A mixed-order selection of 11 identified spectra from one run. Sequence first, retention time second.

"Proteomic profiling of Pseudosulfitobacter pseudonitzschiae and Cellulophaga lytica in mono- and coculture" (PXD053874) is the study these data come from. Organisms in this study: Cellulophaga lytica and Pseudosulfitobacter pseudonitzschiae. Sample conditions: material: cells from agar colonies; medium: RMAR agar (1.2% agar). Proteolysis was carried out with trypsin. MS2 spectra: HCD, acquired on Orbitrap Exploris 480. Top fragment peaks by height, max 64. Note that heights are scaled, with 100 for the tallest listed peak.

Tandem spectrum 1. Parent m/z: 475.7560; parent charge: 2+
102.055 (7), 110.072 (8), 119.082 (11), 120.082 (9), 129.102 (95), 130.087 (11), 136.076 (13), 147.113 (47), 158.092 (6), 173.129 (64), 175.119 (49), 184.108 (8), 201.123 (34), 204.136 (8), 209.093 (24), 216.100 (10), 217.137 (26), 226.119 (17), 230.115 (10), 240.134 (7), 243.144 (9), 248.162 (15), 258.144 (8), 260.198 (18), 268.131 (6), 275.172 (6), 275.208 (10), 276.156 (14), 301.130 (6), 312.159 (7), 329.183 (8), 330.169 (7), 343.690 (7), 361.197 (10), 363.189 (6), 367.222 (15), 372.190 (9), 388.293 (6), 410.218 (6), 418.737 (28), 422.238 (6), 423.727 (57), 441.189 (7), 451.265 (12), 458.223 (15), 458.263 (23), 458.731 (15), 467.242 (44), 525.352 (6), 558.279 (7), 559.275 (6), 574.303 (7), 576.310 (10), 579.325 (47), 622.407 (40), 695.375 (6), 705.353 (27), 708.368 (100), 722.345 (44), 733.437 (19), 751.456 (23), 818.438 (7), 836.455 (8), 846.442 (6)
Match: NKEQYIR (99%)
Peak identities:
102.055 7 immonium E
110.072 8 unassigned
119.082 11 unassigned
120.082 9 unassigned
129.102 95 unassigned
130.087 11 unassigned
136.076 13 immonium Y
147.113 47 unassigned
158.092 6 y1-NH3
173.129 64 unassigned
175.119 49 y1
184.108 8 unassigned
201.123 34 unassigned
204.136 8 unassigned
209.093 24 unassigned
216.100 10 unassigned
217.137 26 unassigned
226.119 17 b2-NH3
230.115 10 unassigned
240.134 7 unassigned
243.144 9 b2
248.162 15 unassigned
258.144 8 unassigned
260.198 18 unassigned
268.131 6 unassigned
275.172 6 unassigned
275.208 10 unassigned
276.156 14 unassigned
301.130 6 unassigned
312.159 7 unassigned
329.183 8 unassigned
330.169 7 unassigned
343.690 7 unassigned
361.197 10 unassigned
363.189 6 unassigned
367.222 15 unassigned
372.190 9 b3
388.293 6 unassigned
410.218 6 y6-NH3²⁺
418.737 28 y6²⁺
422.238 6 unassigned
423.727 57 unassigned
441.189 7 unassigned
451.265 12 y3
458.223 15 unassigned
458.263 23 unassigned
458.731 15 unassigned
467.242 44 precursor-NH3²⁺
525.352 6 unassigned
558.279 7 unassigned
559.275 6 unassigned
574.303 7 unassigned
576.310 10 unassigned
579.325 47 y4
622.407 40 unassigned
695.375 6 unassigned
705.353 27 unassigned
708.368 100 y5
722.345 44 unassigned
733.437 19 unassigned
751.456 23 unassigned
818.438 7 y6-H2O
836.455 8 y6
846.442 6 unassigned
RT (min): 8.5

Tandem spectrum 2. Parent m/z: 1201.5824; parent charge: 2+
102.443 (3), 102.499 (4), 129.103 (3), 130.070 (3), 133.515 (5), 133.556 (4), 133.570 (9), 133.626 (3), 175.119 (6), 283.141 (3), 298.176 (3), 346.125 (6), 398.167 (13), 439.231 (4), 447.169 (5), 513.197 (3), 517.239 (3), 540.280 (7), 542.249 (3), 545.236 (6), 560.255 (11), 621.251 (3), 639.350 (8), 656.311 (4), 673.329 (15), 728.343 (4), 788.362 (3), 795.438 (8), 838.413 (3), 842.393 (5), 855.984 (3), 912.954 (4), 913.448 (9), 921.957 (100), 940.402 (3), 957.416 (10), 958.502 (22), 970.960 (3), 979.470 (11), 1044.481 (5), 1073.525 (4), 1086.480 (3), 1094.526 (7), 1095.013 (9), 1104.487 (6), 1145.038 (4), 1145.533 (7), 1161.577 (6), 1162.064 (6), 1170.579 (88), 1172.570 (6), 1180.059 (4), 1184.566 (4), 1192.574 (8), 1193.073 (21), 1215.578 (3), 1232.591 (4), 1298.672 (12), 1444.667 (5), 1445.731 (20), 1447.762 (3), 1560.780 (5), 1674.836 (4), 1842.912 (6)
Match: ITTEDPANDFKPDYGVVTTYR (99%)
Peak identities:
102.443 3 unassigned
102.499 4 unassigned
129.103 3 unassigned
130.070 3 unassigned
133.515 5 unassigned
133.556 4 unassigned
133.570 9 unassigned
133.626 3 unassigned
175.119 6 y1
283.141 3 int. PAN
298.176 3 b3-H2O
346.125 6 int. TED
398.167 13 int. DPAN
439.231 4 y3
447.169 5 unassigned
513.197 3 unassigned
517.239 3 unassigned
540.280 7 y4
542.249 3 b5-H2O
545.236 6 int. PANDF
560.255 11 b5
621.251 3 unassigned
639.350 8 y5
656.311 4 b12-H2O²⁺
673.329 15 int. PANDFK
728.343 4 b7
788.362 3 unassigned
795.438 8 y7
838.413 3 unassigned
842.393 5 b8
855.984 3 unassigned
912.954 4 y16-H2O²⁺
913.448 9 y16-NH3²⁺
921.957 100 y16²⁺
940.402 3 b9-NH3
957.416 10 b9
958.502 22 y8
970.960 3 y17-NH3²⁺
979.470 11 y17²⁺
1044.481 5 unassigned
1073.525 4 y9
1086.480 3 b10-H2O
1094.526 7 y19²⁺
1095.013 9 unassigned
1104.487 6 b10
1145.038 4 y20²⁺
1145.533 7 y20²⁺ 13C
1161.577 6 unassigned
1162.064 6 unassigned
1170.579 88 y10
1172.570 6 unassigned
1180.059 4 unassigned
1184.566 4 unassigned
1192.574 8 precursor-H2O²⁺
1193.073 21 precursor-NH3²⁺
1215.578 3 unassigned
1232.591 4 b11
1298.672 12 y11
1444.667 5 b13
1445.731 20 y12
1447.762 3 unassigned
1560.780 5 y13
1674.836 4 y14
1842.912 6 y16
RT (min): 29.4

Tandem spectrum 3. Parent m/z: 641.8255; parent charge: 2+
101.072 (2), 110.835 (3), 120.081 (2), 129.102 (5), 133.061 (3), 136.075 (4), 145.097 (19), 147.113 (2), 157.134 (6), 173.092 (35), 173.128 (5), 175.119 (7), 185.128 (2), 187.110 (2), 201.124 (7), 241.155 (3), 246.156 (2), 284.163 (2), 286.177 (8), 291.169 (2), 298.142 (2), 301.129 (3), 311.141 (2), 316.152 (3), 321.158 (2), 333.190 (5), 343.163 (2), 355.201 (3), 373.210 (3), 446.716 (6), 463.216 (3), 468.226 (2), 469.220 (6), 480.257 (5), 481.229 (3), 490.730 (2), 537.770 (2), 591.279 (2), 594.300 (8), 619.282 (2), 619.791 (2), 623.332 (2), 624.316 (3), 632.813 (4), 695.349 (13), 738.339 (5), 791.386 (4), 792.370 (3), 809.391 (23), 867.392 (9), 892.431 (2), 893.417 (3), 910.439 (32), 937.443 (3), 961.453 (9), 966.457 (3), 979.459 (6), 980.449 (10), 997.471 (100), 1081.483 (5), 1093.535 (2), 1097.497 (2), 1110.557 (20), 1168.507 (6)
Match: TAISTNTNFSAR (99%)
Peak identities:
101.072 2 unassigned
110.835 3 unassigned
120.081 2 immonium F
129.102 5 unassigned
133.061 3 unassigned
136.075 4 unassigned
145.097 19 a2
147.113 2 unassigned
157.134 6 int. AI-CO
173.092 35 b2
173.128 5 unassigned
175.119 7 y1
185.128 2 int. AI
187.110 2 unassigned
201.124 7 unassigned
241.155 3 unassigned
246.156 2 y2
284.163 2 unassigned
286.177 8 b3
291.169 2 unassigned
298.142 2 unassigned
301.129 3 unassigned
311.141 2 unassigned
316.152 3 unassigned
321.158 2 unassigned
333.190 5 y3
343.163 2 unassigned
355.201 3 b4-H2O
373.210 3 b4
446.716 6 y8-H2O²⁺
463.216 3 unassigned
468.226 2 unassigned
469.220 6 unassigned
480.257 5 y4
481.229 3 unassigned
490.730 2 y9-NH3²⁺
537.770 2 unassigned
591.279 2 unassigned
594.300 8 y5
619.282 2 unassigned
619.791 2 unassigned
623.332 2 unassigned
624.316 3 unassigned
632.813 4 precursor-H2O²⁺
695.349 13 y6
738.339 5 unassigned
791.386 4 y7-H2O
792.370 3 y7-NH3
809.391 23 y7
867.392 9 unassigned
892.431 2 y8-H2O
893.417 3 y8-NH3
910.439 32 y8
937.443 3 unassigned
961.453 9 unassigned
966.457 3 unassigned
979.459 6 y9-H2O
980.449 10 y9-NH3
997.471 100 y9
1081.483 5 unassigned
1093.535 2 y10-NH3
1097.497 2 unassigned
1110.557 20 y10
1168.507 6 unassigned
Likely interfering peptide: ISDVEFQGDGSK, 2+, precursor 641.30. Ions: 147.11 = y1, 201.12 = b2, 291.17 = y3, 316.15 = b3, 463.22 = y5, 738.34 = y7, 966.46 = y9, 1081.48 = y10, 1168.51 = y11
RT (min): 18.3

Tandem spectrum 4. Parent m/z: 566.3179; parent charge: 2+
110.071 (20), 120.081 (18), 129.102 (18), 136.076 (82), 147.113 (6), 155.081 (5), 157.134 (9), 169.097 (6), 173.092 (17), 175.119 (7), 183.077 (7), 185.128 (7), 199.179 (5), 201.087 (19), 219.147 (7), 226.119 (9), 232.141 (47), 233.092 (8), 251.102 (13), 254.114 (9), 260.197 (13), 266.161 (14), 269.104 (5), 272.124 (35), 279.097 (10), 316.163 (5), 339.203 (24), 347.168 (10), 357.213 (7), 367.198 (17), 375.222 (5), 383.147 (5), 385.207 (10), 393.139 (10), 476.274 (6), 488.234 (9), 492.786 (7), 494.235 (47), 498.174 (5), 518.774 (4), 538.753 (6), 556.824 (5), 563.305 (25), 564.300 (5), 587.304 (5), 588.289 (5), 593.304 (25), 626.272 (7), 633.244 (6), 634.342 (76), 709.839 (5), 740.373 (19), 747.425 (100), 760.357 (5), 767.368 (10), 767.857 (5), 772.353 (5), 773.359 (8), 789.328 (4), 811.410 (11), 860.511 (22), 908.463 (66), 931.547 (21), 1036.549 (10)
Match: EAAIIASTDLK (99%)
Peak identities:
110.071 20 unassigned
120.081 18 unassigned
129.102 18 y1-H2O
136.076 82 unassigned
147.113 6 y1
155.081 5 unassigned
157.134 9 unassigned
169.097 6 unassigned
173.092 17 a2
175.119 7 unassigned
183.077 7 b2-H2O
185.128 7 unassigned
199.179 5 unassigned
201.087 19 b2
219.147 7 unassigned
226.119 9 unassigned
232.141 47 unassigned
233.092 8 unassigned
251.102 13 unassigned
254.114 9 b3-H2O
260.197 13 y2
266.161 14 unassigned
269.104 5 unassigned
272.124 35 b3
279.097 10 unassigned
316.163 5 unassigned
339.203 24 unassigned
347.168 10 unassigned
357.213 7 y3-H2O
367.198 17 b4-H2O
375.222 5 y3
383.147 5 unassigned
385.207 10 b4
393.139 10 unassigned
476.274 6 y4
488.234 9 unassigned
492.786 7 y10-H2O²⁺
494.235 47 unassigned
498.174 5 unassigned
518.774 4 unassigned
538.753 6 unassigned
556.824 5 unassigned
563.305 25 y5
564.300 5 unassigned
587.304 5 unassigned
588.289 5 unassigned
593.304 25 unassigned
626.272 7 unassigned
633.244 6 unassigned
634.342 76 y6
709.839 5 unassigned
740.373 19 unassigned
747.425 100 y7
760.357 5 unassigned
767.368 10 unassigned
767.857 5 unassigned
772.353 5 unassigned
773.359 8 unassigned
789.328 4 unassigned
811.410 11 unassigned
860.511 22 y8
908.463 66 unassigned
931.547 21 y9
1036.549 10 unassigned
RT (min): 24.2

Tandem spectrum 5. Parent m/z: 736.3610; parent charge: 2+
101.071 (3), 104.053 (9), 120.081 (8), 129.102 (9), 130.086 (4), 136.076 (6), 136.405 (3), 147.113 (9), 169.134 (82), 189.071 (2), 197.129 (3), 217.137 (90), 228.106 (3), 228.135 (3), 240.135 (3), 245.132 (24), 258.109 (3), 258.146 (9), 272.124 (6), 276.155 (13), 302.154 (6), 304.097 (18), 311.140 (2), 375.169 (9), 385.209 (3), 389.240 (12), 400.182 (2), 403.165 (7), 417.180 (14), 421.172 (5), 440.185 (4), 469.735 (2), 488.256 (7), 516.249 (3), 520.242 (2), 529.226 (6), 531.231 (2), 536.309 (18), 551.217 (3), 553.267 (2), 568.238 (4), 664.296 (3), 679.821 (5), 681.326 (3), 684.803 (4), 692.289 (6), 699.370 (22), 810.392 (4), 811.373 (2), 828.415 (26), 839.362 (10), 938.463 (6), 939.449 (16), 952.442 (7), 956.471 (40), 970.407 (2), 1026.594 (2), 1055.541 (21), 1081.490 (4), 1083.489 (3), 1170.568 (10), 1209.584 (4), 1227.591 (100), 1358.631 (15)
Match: LMGDVQEYFIEK (99%)
Peak identities:
101.071 3 immonium Q
104.053 9 immonium M
120.081 8 immonium F
129.102 9 y1-H2O
130.086 4 y1-NH3
136.076 6 immonium Y
136.405 3 unassigned
147.113 9 y1
169.134 82 unassigned
189.071 2 int. MG
197.129 3 unassigned
217.137 90 a2
228.106 3 unassigned
228.135 3 int. VQ
240.135 3 unassigned
245.132 24 b2
258.109 3 int. QE
258.146 9 y2-H2O
272.124 6 int. GDV
276.155 13 y2
302.154 6 b3
304.097 18 int. MGD
311.140 2 int. YF
375.169 9 unassigned
385.209 3 unassigned
389.240 12 y3
400.182 2 int. GDVQ
403.165 7 int. MGDV
417.180 14 b4
421.172 5 int. QEY
440.185 4 int. EYF
469.735 2 y7-H2O²⁺
488.256 7 a5
516.249 3 b5
520.242 2 int. VQEY
529.226 6 unassigned
531.231 2 unassigned
536.309 18 y4
551.217 3 unassigned
553.267 2 int. EYFI
568.238 4 int. QEYF
664.296 3 unassigned
679.821 5 y11²⁺
681.326 3 unassigned
684.803 4 unassigned
692.289 6 unassigned
699.370 22 y5
810.392 4 unassigned
811.373 2 unassigned
828.415 26 y6
839.362 10 unassigned
938.463 6 y7-H2O
939.449 16 y7-NH3
952.442 7 unassigned
956.471 40 y7
970.407 2 unassigned
1026.594 2 unassigned
1055.541 21 y8
1081.490 4 unassigned
1083.489 3 b9
1170.568 10 y9
1209.584 4 y10-H2O
1227.591 100 y10
1358.631 15 y11
RT (min): 35.4

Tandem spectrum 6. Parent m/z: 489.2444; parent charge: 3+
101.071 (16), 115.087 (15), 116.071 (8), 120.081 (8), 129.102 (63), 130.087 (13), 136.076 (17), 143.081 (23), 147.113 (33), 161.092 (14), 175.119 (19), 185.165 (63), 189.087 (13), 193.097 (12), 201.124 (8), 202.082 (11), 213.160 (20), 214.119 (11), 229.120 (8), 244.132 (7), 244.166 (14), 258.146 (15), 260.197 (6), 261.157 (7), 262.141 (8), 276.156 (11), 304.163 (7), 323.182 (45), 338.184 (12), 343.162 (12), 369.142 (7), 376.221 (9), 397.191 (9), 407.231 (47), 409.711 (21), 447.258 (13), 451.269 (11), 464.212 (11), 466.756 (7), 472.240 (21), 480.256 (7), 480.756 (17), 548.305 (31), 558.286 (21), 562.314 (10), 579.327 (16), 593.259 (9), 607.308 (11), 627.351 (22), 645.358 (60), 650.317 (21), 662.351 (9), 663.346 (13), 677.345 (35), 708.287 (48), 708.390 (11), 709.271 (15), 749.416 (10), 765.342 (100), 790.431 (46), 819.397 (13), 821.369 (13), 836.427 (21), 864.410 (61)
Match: GYKDEDLPTATQK (99%)
Peak identities:
101.071 16 immonium Q
115.087 15 unassigned
116.071 8 unassigned
120.081 8 unassigned
129.102 63 y1-H2O
130.087 13 y1-NH3
136.076 17 immonium Y
143.081 23 unassigned
147.113 33 y1
161.092 14 unassigned
175.119 19 unassigned
185.165 63 unassigned
189.087 13 unassigned
193.097 12 a2
201.124 8 unassigned
202.082 11 unassigned
213.160 20 unassigned
214.119 11 unassigned
229.120 8 unassigned
244.132 7 unassigned
244.166 14 unassigned
258.146 15 y2-NH3
260.197 6 unassigned
261.157 7 unassigned
262.141 8 unassigned
276.156 11 unassigned
304.163 7 unassigned
323.182 45 y6²⁺
338.184 12 unassigned
343.162 12 unassigned
369.142 7 unassigned
376.221 9 y3
397.191 9 unassigned
407.231 47 unassigned
409.711 21 unassigned
447.258 13 y4
451.269 11 unassigned
464.212 11 b4
466.756 7 unassigned
472.240 21 unassigned
480.256 7 unassigned
480.756 17 unassigned
548.305 31 y5
558.286 21 unassigned
562.314 10 unassigned
579.327 16 unassigned
593.259 9 b5
607.308 11 unassigned
627.351 22 y6-H2O
645.358 60 y6
650.317 21 unassigned
662.351 9 unassigned
663.346 13 unassigned
677.345 35 unassigned
708.287 48 b6
708.390 11 unassigned
709.271 15 unassigned
749.416 10 unassigned
765.342 100 unassigned
790.431 46 unassigned
819.397 13 unassigned
821.369 13 b7
836.427 21 unassigned
864.410 61 unassigned
RT (min): 13.9

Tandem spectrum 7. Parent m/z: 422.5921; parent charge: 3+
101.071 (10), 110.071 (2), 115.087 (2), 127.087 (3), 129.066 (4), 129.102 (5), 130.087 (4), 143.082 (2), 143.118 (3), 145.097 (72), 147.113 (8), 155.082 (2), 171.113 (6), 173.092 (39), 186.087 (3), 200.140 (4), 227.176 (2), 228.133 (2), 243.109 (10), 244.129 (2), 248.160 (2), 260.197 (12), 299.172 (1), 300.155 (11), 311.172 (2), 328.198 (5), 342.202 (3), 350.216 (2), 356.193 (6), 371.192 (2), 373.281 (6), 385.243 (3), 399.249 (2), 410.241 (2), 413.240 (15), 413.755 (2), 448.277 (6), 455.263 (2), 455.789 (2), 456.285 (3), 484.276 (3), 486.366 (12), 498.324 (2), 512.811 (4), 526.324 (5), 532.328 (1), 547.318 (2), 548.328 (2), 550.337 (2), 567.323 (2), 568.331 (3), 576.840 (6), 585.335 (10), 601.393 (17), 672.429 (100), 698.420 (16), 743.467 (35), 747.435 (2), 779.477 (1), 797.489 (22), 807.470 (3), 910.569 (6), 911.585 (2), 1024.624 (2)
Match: LGANIVIHSLTK (99%)
Peak identities:
101.071 10 unassigned
110.071 2 immonium H
115.087 2 unassigned
127.087 3 unassigned
129.066 4 unassigned
129.102 5 y1-H2O
130.087 4 y1-NH3
143.082 2 unassigned
143.118 3 a2
145.097 72 unassigned
147.113 8 y1
155.082 2 unassigned
171.113 6 b2
173.092 39 unassigned
186.087 3 unassigned
200.140 4 unassigned
227.176 2 unassigned
228.133 2 unassigned
243.109 10 int. GAN
244.129 2 unassigned
248.160 2 y2
260.197 12 unassigned
299.172 1 int. ANI
300.155 11 unassigned
311.172 2 unassigned
328.198 5 a4
342.202 3 unassigned
350.216 2 int. VIH
356.193 6 b4
371.192 2 unassigned
373.281 6 unassigned
385.243 3 unassigned
399.249 2 y7²⁺
410.241 2 unassigned
413.240 15 unassigned
413.755 2 unassigned
448.277 6 y4
455.263 2 unassigned
455.789 2 y8²⁺
456.285 3 unassigned
484.276 3 unassigned
486.366 12 unassigned
498.324 2 unassigned
512.811 4 y9²⁺
526.324 5 unassigned
532.328 1 unassigned
547.318 2 unassigned
548.328 2 y10²⁺
550.337 2 b6-H2O
567.323 2 y5-H2O
568.331 3 y11-NH3²⁺
576.840 6 y11²⁺
585.335 10 y5
601.393 17 unassigned
672.429 100 unassigned
698.420 16 y6
743.467 35 unassigned
747.435 2 unassigned
779.477 1 y7-H2O
797.489 22 y7
807.470 3 unassigned
910.569 6 y8
911.585 2 unassigned
1024.624 2 y9
RT (min): 26.6

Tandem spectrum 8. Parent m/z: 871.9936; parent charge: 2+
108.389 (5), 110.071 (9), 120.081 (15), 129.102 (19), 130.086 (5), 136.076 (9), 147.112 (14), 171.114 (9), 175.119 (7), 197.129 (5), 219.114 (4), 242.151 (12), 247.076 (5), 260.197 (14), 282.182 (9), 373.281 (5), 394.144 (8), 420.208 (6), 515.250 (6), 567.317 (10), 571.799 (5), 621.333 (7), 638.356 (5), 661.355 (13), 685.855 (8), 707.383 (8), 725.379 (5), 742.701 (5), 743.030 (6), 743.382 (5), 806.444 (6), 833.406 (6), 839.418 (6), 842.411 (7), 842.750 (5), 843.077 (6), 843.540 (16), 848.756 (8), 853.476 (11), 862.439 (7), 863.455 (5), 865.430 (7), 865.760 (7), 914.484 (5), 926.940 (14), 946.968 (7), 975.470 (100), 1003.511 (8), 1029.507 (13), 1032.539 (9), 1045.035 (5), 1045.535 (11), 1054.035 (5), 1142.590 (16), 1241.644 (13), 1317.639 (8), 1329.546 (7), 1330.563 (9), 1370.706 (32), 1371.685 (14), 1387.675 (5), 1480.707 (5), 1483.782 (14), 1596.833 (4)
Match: VALMLRDDDIVEILK (99%)
Peak identities:
108.389 5 unassigned
110.071 9 unassigned
120.081 15 unassigned
129.102 19 y1-H2O
130.086 5 y1-NH3
136.076 9 unassigned
147.112 14 y1
171.114 9 b2
175.119 7 unassigned
197.129 5 unassigned
219.114 4 unassigned
242.151 12 unassigned
247.076 5 unassigned
260.197 14 y2
282.182 9 unassigned
373.281 5 y3
394.144 8 unassigned
420.208 6 unassigned
515.250 6 b9²⁺
567.317 10 unassigned
571.799 5 b10²⁺
621.333 7 b11²⁺
638.356 5 unassigned
661.355 13 unassigned
685.855 8 b12²⁺
707.383 8 unassigned
725.379 5 unassigned
742.701 5 unassigned
743.030 6 unassigned
743.382 5 unassigned
806.444 6 unassigned
833.406 6 unassigned
839.418 6 unassigned
842.411 7 unassigned
842.750 5 unassigned
843.077 6 unassigned
843.540 16 unassigned
848.756 8 unassigned
853.476 11 unassigned
862.439 7 unassigned
863.455 5 unassigned
865.430 7 unassigned
865.760 7 unassigned
914.484 5 b8
926.940 14 unassigned
946.968 7 unassigned
975.470 100 unassigned
1003.511 8 unassigned
1029.507 13 b9
1032.539 9 unassigned
1045.035 5 unassigned
1045.535 11 unassigned
1054.035 5 unassigned
1142.590 16 b10
1241.644 13 b11
1317.639 8 unassigned
1329.546 7 unassigned
1330.563 9 unassigned
1370.706 32 b12
1371.685 14 unassigned
1387.675 5 unassigned
1480.707 5 unassigned
1483.782 14 b13
1596.833 4 unassigned
RT (min): 39.8

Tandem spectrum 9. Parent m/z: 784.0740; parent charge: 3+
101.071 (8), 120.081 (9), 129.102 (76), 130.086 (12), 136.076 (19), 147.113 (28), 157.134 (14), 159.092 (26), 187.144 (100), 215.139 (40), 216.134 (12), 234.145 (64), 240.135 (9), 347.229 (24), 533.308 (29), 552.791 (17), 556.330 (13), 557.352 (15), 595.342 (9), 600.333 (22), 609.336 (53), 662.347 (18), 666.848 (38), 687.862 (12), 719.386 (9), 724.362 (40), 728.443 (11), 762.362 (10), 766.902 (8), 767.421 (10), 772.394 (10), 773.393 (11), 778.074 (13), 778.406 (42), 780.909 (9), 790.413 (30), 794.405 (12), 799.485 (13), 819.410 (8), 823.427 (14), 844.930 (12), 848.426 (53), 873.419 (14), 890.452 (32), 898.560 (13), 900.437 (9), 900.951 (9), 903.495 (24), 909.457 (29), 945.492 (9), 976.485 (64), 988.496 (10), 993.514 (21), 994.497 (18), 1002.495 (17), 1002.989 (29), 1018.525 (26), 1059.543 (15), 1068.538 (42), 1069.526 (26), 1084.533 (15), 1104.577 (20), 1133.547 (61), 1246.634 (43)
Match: TLANRYEQKLDDIQEWLSK (99%)
Peak identities:
101.071 8 immonium Q
120.081 9 unassigned
129.102 76 y1-H2O
130.086 12 y1-NH3
136.076 19 immonium Y
147.113 28 y1
157.134 14 unassigned
159.092 26 immonium W
187.144 100 a2
215.139 40 b2
216.134 12 y2-H2O
234.145 64 y2
240.135 9 unassigned
347.229 24 y3
533.308 29 y4
552.791 17 b9²⁺
556.330 13 unassigned
557.352 15 unassigned
595.342 9 unassigned
600.333 22 b10-H2O²⁺
609.336 53 b10²⁺
662.347 18 y5
666.848 38 b11²⁺
687.862 12 y11²⁺
719.386 9 b6
724.362 40 b12²⁺
728.443 11 unassigned
762.362 10 unassigned
766.902 8 unassigned
767.421 10 unassigned
772.394 10 y6-H2O
773.393 11 y6-NH3
778.074 13 precursor-H2O³⁺
778.406 42 precursor-NH3³⁺
780.909 9 b13²⁺
790.413 30 y6
794.405 12 unassigned
799.485 13 unassigned
819.410 8 unassigned
823.427 14 unassigned
844.930 12 b14²⁺
848.426 53 b7
873.419 14 unassigned
890.452 32 unassigned
898.560 13 unassigned
900.437 9 unassigned
900.951 9 b15-NH3²⁺
903.495 24 y7
909.457 29 b15²⁺
945.492 9 unassigned
976.485 64 b8
988.496 10 unassigned
993.514 21 unassigned
994.497 18 unassigned
1002.495 17 b16²⁺
1002.989 29 b16²⁺ 13C
1018.525 26 y8
1059.543 15 y17-H2O²⁺
1068.538 42 y17²⁺
1069.526 26 unassigned
1084.533 15 unassigned
1104.577 20 b9
1133.547 61 y9
1246.634 43 y10
RT (min): 37.0

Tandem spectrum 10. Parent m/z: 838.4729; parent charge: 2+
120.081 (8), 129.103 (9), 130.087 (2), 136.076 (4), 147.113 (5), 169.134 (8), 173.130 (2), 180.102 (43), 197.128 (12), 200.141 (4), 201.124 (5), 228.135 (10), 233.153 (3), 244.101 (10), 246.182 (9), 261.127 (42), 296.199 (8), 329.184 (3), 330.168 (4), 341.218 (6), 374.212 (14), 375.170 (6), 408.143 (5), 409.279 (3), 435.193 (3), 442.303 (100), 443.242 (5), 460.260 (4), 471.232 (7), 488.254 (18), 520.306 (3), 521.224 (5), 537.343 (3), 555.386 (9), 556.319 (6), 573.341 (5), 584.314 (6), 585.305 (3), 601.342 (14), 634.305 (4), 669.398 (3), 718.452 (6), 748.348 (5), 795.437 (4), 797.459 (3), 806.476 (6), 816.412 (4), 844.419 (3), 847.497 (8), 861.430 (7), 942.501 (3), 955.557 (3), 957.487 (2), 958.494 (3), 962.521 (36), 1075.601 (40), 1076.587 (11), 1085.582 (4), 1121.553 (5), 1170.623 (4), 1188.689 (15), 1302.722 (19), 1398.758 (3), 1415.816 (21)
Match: LM(+15.99)LNLLDEYIPVVK (99%)
Peak identities:
120.081 8 unassigned
129.103 9 y1-H2O
130.087 2 y1-NH3
136.076 4 immonium Y
147.113 5 y1
169.134 8 unassigned
173.130 2 unassigned
180.102 43 unassigned
197.128 12 b2-CH4SO
200.141 4 int. LN-CO
201.124 5 unassigned
228.135 10 int. LN
233.153 3 unassigned
244.101 10 unassigned
246.182 9 y2
261.127 42 b2
296.199 8 int. PVV
329.184 3 unassigned
330.168 4 unassigned
341.218 6 int. LNL
374.212 14 b3
375.170 6 int. M(+15.99)LN
408.143 5 int. DEY
409.279 3 int. IPVV
435.193 3 unassigned
442.303 100 y4
443.242 5 unassigned
460.260 4 a4
471.232 7 b4-NH3
488.254 18 b4
520.306 3 unassigned
521.224 5 int. LDEY
537.343 3 b5-CH4SO
555.386 9 y5
556.319 6 unassigned
573.341 5 a5
584.314 6 b5-NH3
585.305 3 unassigned
601.342 14 b5
634.305 4 unassigned
669.398 3 unassigned
718.452 6 y6
748.348 5 unassigned
795.437 4 unassigned
797.459 3 unassigned
806.476 6 precursor-CH4SO²⁺
816.412 4 unassigned
844.419 3 unassigned
847.497 8 y7
861.430 7 unassigned
942.501 3 unassigned
955.557 3 unassigned
957.487 2 unassigned
958.494 3 b8
962.521 36 y8
1075.601 40 y9
1076.587 11 unassigned
1085.582 4 unassigned
1121.553 5 b9
1170.623 4 unassigned
1188.689 15 y10
1302.722 19 y11
1398.758 3 unassigned
1415.816 21 y12
RT (min): 47.4

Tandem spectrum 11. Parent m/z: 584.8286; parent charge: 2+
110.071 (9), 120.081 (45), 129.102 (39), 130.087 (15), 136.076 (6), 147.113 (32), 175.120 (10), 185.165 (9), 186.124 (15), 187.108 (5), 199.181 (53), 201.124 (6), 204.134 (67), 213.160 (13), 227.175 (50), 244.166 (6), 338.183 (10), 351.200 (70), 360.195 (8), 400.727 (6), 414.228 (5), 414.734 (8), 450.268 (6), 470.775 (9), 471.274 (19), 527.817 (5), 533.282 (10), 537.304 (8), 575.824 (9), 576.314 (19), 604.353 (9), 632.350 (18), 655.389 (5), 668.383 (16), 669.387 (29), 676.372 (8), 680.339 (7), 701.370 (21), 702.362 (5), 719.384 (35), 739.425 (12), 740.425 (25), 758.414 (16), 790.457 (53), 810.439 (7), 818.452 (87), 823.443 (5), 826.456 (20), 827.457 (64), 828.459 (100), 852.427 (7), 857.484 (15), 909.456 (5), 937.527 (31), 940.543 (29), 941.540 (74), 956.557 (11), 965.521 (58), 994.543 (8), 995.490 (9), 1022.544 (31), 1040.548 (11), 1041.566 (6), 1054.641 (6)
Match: RYVNVSVFGK (99%)
Peak identities:
110.071 9 unassigned
120.081 45 immonium F
129.102 39 y1-H2O
130.087 15 y1-NH3
136.076 6 immonium Y
147.113 32 y1
175.120 10 unassigned
185.165 9 unassigned
186.124 15 y2-H2O
187.108 5 y2-NH3
199.181 53 unassigned
201.124 6 unassigned
204.134 67 y2
213.160 13 unassigned
227.175 50 unassigned
244.166 6 unassigned
338.183 10 unassigned
351.200 70 y3
360.195 8 b6²⁺
400.727 6 b7-H2O²⁺
414.228 5 unassigned
414.734 8 unassigned
450.268 6 y4
470.775 9 unassigned
471.274 19 unassigned
527.817 5 unassigned
533.282 10 b4
537.304 8 y5
575.824 9 precursor-H2O²⁺
576.314 19 precursor-NH3²⁺
604.353 9 a5
632.350 18 b5
655.389 5 unassigned
668.383 16 unassigned
669.387 29 unassigned
676.372 8 unassigned
680.339 7 unassigned
701.370 21 b6-H2O
702.362 5 b6-NH3
719.384 35 b6
739.425 12 unassigned
740.425 25 unassigned
758.414 16 unassigned
790.457 53 a7
810.439 7 unassigned
818.452 87 b7
823.443 5 unassigned
826.456 20 unassigned
827.457 64 unassigned
828.459 100 unassigned
852.427 7 unassigned
857.484 15 unassigned
909.456 5 unassigned
937.527 31 a8
940.543 29 unassigned
941.540 74 unassigned
956.557 11 unassigned
965.521 58 b8
994.543 8 y9-H2O
995.490 9 unassigned
1022.544 31 b9
1040.548 11 unassigned
1041.566 6 unassigned
1054.641 6 unassigned
RT (min): 23.8